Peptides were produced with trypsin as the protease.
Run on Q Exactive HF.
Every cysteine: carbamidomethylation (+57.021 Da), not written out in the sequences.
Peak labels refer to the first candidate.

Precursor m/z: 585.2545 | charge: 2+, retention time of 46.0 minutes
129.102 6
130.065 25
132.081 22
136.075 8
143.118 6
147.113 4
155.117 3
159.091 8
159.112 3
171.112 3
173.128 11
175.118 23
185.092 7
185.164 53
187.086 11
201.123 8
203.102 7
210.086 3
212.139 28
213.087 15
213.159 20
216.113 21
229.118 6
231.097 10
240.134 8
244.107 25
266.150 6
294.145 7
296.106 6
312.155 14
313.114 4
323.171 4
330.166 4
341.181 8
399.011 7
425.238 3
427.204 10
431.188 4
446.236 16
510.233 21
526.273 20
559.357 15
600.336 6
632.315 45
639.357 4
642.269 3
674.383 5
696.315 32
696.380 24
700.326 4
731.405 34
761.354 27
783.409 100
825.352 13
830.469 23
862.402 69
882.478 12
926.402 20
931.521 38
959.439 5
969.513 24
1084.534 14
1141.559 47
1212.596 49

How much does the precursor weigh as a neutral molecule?
Mass (neutral) 1168.494 Da, computed as (m/z − 1.00728) × 2.

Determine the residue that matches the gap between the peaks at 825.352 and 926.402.
They sit 101.050 apart, and that matches threonine (T) (residue mass 101.048).

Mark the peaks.
  159.091 imm W
  175.118 y1
  216.113 a2
  244.107 b2
  446.236 y4-CH4SO
  510.233 y4
  632.315 y5-CH4SO
  642.269 b5-H2O
  696.315 y5
  761.354 y6-CH4SO
  825.352 y6
  862.402 y7-CH4SO
  926.402 y7

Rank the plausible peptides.
GWTEWSTM(+15.99)R (near certain, 99%)
Likely also present: LVETVAGDSVSGIVHDR [z=3] - b2 213.159, y3 427.204, y4 526.273, y5 639.357, y6 696.380, y7 783.409, y8 882.478, y9 969.513, y10 1084.534, y11 1141.559, y12 1212.596